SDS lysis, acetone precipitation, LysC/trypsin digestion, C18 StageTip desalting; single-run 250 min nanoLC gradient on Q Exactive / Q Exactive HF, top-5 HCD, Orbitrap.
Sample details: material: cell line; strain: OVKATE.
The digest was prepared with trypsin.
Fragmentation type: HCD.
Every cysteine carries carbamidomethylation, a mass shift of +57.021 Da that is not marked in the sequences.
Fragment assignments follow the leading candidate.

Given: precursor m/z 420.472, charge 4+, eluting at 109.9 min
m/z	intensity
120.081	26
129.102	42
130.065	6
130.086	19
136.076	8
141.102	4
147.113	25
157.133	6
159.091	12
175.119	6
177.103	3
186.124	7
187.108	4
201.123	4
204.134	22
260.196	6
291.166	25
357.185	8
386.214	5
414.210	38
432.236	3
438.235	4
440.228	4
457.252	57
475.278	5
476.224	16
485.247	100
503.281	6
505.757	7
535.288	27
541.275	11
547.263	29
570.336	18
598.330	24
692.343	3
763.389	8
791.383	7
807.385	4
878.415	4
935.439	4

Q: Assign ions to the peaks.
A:
y1	147.113
y2	204.134
y3	291.166
y4	438.235
y5	535.288
y9++	505.757
y10++	541.275
b3	357.185
b4	414.210
b5	485.247
b6	598.330
y1-H2O	129.102
y1-NH3	130.086
y2-H2O	186.124
y2-NH3	187.108
a4	386.214
a5	457.252
a6	570.336
int AGFR	432.236
int GFRD	476.224
immonium F	120.081

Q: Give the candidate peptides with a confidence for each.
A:
* RAEGAIAGFRDPFSGK	firm, 99%

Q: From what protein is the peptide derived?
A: Epiplakin (EPPK1, P58107), residues 1003 to 1018.